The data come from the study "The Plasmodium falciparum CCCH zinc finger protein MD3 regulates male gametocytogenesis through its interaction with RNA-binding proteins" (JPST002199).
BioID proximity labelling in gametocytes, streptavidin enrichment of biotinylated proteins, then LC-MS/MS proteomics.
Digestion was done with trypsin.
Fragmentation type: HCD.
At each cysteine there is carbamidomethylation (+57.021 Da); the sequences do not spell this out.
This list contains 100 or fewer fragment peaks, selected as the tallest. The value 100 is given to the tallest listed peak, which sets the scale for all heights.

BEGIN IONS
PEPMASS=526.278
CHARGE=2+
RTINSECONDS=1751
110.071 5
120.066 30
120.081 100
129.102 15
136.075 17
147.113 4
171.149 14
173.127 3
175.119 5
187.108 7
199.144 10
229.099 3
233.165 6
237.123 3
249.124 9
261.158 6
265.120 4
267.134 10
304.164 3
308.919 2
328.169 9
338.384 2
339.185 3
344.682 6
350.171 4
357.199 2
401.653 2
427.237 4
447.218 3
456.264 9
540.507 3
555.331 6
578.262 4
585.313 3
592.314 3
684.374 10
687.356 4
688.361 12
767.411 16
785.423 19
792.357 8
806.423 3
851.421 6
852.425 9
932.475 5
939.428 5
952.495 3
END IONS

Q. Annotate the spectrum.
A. y1 120.066, y2 267.134, b3 357.199, b4 456.264, b5 555.331, b6 684.374, b7 785.423, y2-H2O 249.124, y3-H2O 350.171, b3-H2O 339.185, b7-H2O 767.411, int(VV-CO) 171.149, int(VV) 199.144, int(PM) 229.099, int(PMV) 328.169, int(PMVV) 427.237, immonium F 120.081

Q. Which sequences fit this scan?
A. KPMVVETFT
Confidence: 99%
Alternative assignments: none

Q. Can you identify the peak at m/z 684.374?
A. The annotation at m/z 684.374 is b6, which stands for the first 6 residues (KPMVVE), charge 1+.

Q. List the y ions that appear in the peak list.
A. y1 and y2.